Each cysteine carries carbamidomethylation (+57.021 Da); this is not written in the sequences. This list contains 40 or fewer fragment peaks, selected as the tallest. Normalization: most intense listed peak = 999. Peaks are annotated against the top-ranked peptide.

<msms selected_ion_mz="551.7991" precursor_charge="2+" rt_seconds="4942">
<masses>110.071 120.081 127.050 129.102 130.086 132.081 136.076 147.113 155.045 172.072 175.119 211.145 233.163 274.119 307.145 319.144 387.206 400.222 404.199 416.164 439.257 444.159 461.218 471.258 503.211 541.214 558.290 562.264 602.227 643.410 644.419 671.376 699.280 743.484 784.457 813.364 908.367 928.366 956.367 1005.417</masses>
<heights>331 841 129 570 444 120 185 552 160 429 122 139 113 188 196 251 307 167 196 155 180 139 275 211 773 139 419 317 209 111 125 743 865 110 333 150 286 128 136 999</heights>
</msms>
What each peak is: y1 +K at 147.11, y4 +GVD[Dehydrated] at 400.22, y5 +A at 471.26, y6 +S at 558.29, y7 +L at 671.38, y8 +I at 784.46, b2 +GN at 172.07, b3 +F at 319.14, y1-H2O at 129.10, y1-NH3 at 130.09, b2-NH3 at 155.05, immonium F at 120.08
Candidate: GNFILSAGVD[Dehydrated]K
Probability: 0.85
PTMs: dehydration on D10; Elemental formula: C50H79N13O15; Intensity explained: 42%; Cleavages seen: 7 of 10; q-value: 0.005; Protein match: F-box-like/WD repeat-containing protein TBL1XR1 (Tbl1xr1, Q8BHJ5); Protein's organism: Mus musculus; Precursor neutral mass: 1101.584 Da

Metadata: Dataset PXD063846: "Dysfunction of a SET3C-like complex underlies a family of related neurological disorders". Biological source: Mus musculus. Conditions of this sample: strain: Flp-In T-REx 293; material: cells; genotype: TBLR1 knockout; treatment: bait: wild-type TBLR1-mCherry. Protease used: trypsin. Peptides were fragmented with HCD.